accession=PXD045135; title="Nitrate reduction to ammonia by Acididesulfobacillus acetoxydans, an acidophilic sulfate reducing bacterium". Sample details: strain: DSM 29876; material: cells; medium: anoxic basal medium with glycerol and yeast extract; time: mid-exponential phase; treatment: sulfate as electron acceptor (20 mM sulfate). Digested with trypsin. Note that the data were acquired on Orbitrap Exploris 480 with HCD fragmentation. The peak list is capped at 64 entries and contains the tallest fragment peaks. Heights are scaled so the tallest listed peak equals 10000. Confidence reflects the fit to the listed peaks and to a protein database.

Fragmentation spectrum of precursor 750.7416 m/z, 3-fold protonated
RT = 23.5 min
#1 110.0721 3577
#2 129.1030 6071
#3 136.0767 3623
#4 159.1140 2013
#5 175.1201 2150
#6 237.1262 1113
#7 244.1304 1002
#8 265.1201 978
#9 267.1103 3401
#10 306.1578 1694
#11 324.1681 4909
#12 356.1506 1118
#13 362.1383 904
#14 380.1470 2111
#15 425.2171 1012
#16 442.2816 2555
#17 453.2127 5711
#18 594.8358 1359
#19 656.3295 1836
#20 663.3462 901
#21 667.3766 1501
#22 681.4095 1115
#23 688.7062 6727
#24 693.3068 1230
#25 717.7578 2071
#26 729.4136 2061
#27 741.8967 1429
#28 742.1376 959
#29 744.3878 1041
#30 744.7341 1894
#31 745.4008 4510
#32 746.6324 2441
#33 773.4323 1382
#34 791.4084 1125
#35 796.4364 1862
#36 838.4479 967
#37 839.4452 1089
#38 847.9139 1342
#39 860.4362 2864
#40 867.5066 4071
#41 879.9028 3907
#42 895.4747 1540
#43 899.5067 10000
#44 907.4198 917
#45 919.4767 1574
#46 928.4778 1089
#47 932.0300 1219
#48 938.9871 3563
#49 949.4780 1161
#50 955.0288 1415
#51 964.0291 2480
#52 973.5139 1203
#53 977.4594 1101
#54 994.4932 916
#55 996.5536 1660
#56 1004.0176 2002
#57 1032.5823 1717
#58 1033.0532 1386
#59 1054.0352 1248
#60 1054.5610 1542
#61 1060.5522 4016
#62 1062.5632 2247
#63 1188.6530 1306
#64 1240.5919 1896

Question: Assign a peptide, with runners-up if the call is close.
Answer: SVHEPLQTGLKSIDGM(+15.99)VPIGR
Estimated probability: 99%

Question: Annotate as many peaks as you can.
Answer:
  110.0721 Imm-H
  159.1140 a2
  175.1201 y1
  267.1103 internal HE
  306.1578 b3-H2O
  324.1681 b3
  425.2171 a4
  442.2816 y4
  453.2127 b4
  594.8358 y11^2+
  663.3462 b6
  681.4095 y7-CH4SO
  688.7062 y19^3+
  744.7341 p-H2O^3+
  745.4008 y7
  791.4084 b7
  796.4364 y8-CH4SO
  860.4362 y8
  867.5066 y17-CH4SO^2+
  899.5067 y17^2+
  932.0300 y18-CH4SO^2+
  949.4780 b9
  955.0288 y18-H2O^2+
  964.0291 y18^2+
  973.5139 y9
  996.5536 y10-CH4SO
  1060.5522 y10
  1062.5632 b10
  1188.6530 y11